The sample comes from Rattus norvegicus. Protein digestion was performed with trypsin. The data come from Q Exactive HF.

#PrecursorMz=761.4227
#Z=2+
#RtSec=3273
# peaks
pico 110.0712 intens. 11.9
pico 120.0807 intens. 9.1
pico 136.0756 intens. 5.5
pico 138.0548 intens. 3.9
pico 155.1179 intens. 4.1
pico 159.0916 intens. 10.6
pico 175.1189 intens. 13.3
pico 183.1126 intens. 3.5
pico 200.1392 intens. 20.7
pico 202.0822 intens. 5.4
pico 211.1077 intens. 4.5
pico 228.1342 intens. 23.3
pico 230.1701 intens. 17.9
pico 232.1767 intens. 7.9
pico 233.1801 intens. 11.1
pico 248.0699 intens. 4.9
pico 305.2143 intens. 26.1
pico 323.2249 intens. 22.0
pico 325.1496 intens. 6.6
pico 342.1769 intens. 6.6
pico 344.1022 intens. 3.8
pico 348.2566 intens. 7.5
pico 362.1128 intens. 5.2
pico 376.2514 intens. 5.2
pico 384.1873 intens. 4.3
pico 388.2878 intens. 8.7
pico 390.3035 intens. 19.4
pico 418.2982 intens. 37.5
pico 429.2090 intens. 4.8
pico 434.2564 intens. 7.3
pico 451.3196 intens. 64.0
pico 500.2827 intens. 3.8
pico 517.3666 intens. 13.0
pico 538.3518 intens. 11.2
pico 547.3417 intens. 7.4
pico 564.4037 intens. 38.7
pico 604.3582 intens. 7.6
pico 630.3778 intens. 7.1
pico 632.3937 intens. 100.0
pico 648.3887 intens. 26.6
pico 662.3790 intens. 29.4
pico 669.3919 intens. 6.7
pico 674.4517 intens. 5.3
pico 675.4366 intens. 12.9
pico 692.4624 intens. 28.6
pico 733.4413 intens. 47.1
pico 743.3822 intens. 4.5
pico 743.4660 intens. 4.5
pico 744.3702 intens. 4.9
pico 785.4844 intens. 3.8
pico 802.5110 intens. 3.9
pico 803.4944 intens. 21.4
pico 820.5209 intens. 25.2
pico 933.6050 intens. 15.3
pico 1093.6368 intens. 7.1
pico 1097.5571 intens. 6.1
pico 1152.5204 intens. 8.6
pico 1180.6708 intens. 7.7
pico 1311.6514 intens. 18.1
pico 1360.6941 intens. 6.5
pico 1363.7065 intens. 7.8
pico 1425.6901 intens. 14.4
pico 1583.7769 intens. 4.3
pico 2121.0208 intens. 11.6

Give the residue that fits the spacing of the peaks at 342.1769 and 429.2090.
For a gap of 87.0321, the match is serine (S), with residue mass 87.0320.

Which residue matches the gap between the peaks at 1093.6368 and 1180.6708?
The two peaks differ by 87.0340; this matches serine (S), residue mass 87.0320.

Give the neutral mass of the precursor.
1520.831 Da; that is (m/z − 1.00728) times 2.

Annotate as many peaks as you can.
451.3196 [y1] | 564.4037 [y2] | 692.4624 [y3] | 305.2143 [whole tag] | 820.5209 [y4] | 228.1342 [b2] | 803.4944 [y4-NH3] | 200.1392 [a2] | 933.6050 [y5] | 675.4366 [y3-NH3] | 1180.6708 [y7] | 1093.6368 [y6] | 342.1769 [b3] | 325.1496 [b3-NH3] | 674.4517 [y3-H2O] | 362.1128 [internal NSC(cam)] | 429.2090 [b4] | 211.1077 [b2-NH3] | 802.5110 [y4-H2O] | 344.1022 [internal NSC(cam)-H2O]

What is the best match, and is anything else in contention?
NLNSC(cam)LQQLK(tmtpro)
Probability correct: 99%

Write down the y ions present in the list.
y1, y2, y3, y4, y5, y6 and y7.

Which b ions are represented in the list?
b2, b3 and b4.

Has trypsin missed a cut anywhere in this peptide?
No missed sites.

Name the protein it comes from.
Golgin A3 (Golga3, D3ZLD5), residues 1422 to 1431; the same sequence is also encoded elsewhere (other genes: 1).